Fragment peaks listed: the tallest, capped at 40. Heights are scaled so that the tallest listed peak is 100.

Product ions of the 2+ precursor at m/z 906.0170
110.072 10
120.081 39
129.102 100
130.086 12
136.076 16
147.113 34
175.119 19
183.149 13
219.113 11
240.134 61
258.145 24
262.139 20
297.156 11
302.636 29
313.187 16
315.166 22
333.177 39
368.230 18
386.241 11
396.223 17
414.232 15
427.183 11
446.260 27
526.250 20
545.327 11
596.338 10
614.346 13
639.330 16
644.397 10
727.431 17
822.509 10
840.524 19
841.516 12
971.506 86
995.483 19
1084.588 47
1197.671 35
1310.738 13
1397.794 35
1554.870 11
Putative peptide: EKGVSLLLPS(fo)DVVIADK
Probability: 85%
Other possibilities: none found
Modifications: formylation on S10 | Explained intensity: 78% | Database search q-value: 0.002 | From protein: Phosphoglycerate kinase (LOC100831948, I1HI25) | Position in protein: 333-349
Fragment assignments:
m/z 147.113: y1
m/z 262.139: y2
m/z 333.177: y3
m/z 446.260: y4
m/z 545.327: y5
m/z 644.397: y6
m/z 971.506: y9
m/z 1084.588: y10
m/z 1197.671: y11
m/z 1310.738: y12
m/z 1397.794: y13
m/z 258.145: b2
m/z 315.166: b3
m/z 414.232: b4
m/z 614.346: b6
m/z 727.431: b7
m/z 840.524: b8
m/z 129.102: y1-H2O
m/z 130.086: y1-NH3
m/z 240.134: b2-H2O
m/z 297.156: b3-H2O
m/z 396.223: b4-H2O
m/z 596.338: b6-H2O
m/z 822.509: b8-H2O
m/z 386.241: a4
m/z 427.183: int(PS(fo)DV)
m/z 526.250: int(PS(fo)DVV)
m/z 639.330: int(PS(fo)DVVI)

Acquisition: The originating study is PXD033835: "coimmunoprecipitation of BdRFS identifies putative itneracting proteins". The sample derives from Brachypodium distachyon. The sample: material: leaf; health: healthy; extract: co-immunoprecipitation eluate, in-gel trypsin digest. Protease: trypsin. The peptide ions were fragmented by HCD; the mass spectrometer was Q Exactive HF.